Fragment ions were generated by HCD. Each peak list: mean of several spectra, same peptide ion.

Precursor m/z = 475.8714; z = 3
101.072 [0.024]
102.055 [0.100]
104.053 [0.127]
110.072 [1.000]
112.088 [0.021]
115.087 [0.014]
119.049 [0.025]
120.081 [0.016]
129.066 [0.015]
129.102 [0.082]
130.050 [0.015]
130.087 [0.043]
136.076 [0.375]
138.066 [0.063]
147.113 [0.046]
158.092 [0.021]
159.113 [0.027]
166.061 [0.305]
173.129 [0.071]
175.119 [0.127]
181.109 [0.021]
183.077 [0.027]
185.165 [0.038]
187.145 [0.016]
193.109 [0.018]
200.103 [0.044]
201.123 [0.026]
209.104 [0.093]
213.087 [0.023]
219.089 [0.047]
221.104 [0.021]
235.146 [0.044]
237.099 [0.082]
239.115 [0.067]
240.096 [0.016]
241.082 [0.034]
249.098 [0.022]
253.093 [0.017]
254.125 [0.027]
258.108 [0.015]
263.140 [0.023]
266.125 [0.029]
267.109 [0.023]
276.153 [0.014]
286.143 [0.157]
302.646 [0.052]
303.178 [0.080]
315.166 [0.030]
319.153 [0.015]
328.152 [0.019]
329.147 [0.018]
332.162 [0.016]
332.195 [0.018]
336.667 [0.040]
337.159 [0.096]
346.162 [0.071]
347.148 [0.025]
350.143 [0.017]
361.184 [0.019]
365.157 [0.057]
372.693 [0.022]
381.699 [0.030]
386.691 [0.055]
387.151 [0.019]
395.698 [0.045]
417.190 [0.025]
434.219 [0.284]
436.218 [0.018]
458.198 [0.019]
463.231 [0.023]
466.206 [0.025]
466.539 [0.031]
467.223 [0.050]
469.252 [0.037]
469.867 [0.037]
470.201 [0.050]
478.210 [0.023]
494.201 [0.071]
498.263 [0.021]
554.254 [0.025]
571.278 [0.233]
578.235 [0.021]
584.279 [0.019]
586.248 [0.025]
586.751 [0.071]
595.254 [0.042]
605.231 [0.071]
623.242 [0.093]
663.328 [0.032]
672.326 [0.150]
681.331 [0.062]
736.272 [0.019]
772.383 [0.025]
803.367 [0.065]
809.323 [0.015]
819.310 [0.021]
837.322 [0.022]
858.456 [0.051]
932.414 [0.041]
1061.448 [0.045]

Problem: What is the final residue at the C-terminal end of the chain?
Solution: It is arginine (R).

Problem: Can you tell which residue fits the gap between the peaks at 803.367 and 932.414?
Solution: Subtraction gives 129.047, which matches the residue mass of glutamate (E) (129.043).

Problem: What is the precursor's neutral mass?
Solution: It comes to 1424.592 Da, via (m/z − 1.00728) × 3.

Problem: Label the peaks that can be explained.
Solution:
175.12,y1
303.18,y2
434.22,y3
571.28,y4
286.14,y4 2+
672.33,y5
336.67,y5 2+
803.37,y6
932.41,y7
1061.45,y8
595.25,y9 2+
166.06,b1
237.10,b2
365.16,b3
494.20,b4
623.24,b5
158.09,y1-NH3
417.19,y3-NH3
554.25,y4-NH3
328.15,y5-NH3 2+
458.20,y7-NH3 2+
586.25,y9-H2O 2+
586.75,y9-NH3 2+
219.09,b2-H2O
347.15,b3-H2O
605.23,b5-H2O
736.27,b6-H2O
837.32,b7-H2O
138.07,a1
209.10,a2
337.16,a3
466.21,a4
469.87,precursor-H2O 3+
470.20,precursor-NH3 3+
200.10,int. AQ
221.10,int. TH-H2O
239.12,int. TH
240.10,int. QE-H2O
258.11,int. QE
329.15,int. AQE
387.15,int. QEE
101.07,immonium Q
102.06,immonium E
104.05,immonium M
110.07,immonium H
112.09,immonium R-NH3

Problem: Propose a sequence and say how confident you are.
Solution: [+27.9949]-HAQEEMTHMQR (0.99)

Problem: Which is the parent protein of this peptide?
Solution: Bacterial non-heme ferritin (ftnA, P0A998), residues 46 to 56.

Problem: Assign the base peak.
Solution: m/z 110.072, ion immonium H, the immonium ion of histidine.

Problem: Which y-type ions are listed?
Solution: y1, y2, y3, y4, y5, y6, y7, y8 and y9.